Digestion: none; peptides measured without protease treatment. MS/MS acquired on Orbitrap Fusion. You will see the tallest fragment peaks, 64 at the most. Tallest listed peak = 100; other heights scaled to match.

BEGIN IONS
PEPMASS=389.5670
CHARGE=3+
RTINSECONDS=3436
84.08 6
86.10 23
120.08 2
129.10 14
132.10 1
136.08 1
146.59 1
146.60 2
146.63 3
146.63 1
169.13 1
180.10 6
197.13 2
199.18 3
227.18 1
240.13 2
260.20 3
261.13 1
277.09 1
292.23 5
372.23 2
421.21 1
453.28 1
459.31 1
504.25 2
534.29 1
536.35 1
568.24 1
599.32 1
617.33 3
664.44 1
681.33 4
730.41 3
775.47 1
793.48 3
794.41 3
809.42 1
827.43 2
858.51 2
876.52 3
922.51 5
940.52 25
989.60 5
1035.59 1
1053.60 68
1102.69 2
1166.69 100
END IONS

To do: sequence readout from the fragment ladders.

The precursor at m/z 389.5670 with charge 3+ has a neutral mass of 1165.679 Da.

Series: y; read from: C-terminus; start: water plus a proton (19.018):
y1 132.10: +113.08 = L/I
y2 260.20: +128.10 = K
y4 536.35: +276.15 = tentatively L/I + Y, order unknown
y5 664.44: +128.09 = K
y6 793.48: +129.04 = E
y7 940.52: +147.04 = M(+15.99)
y8 1053.60: +113.08 = L/I
Delta mass, final y ion to intact peptide (MH+): 113.09 = L/I

The b-ion series, read from the N-terminus, with a start of 1.007 (one proton):
b2 227.18: +226.17 = a gap consistent with L/I + L/I
b? 794.41: +567.23 = an unread stretch
b? 1035.59: +241.18 = tentatively K + L/I, order unknown
Last b -> MH+ - H2O (whole peptide): 113.09 = L/I

b 794.41 plus y 536.35 differs from the neutral mass plus two protons by 163.07 = Y
b 794.41 plus y 260.20 differs from the neutral mass plus two protons by 113.08 = L/I

The spectrum is assigned to ILM(+15.99)EKYLKL, calculated mass 1165.678 Da. Caveat: nothing in these steps tells L from I.

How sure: very strong
Fragment assignments: 84.08 = imm(K-NH3), 86.10 = imm(L/I), 132.10 = y1, 136.08 = imm(Y), 199.18 = a2, 227.18 = b2, 260.20 = y2, 261.13 = internal LM(+15.99), 277.09 = internal M(+15.99)E, 421.21 = internal EKY, 534.29 = internal EKYL, 536.35 = y4, 568.24 = internal M(+15.99)EKY, 664.44 = y5, 730.41 = b6-CH4SO, 775.47 = y6-H2O, 793.48 = y6, 794.41 = b6, 876.52 = y7-CH4SO, 922.51 = y7-H2O, 940.52 = y7, 989.60 = y8-CH4SO, 1035.59 = b8, 1053.60 = y8, 1166.69 = parent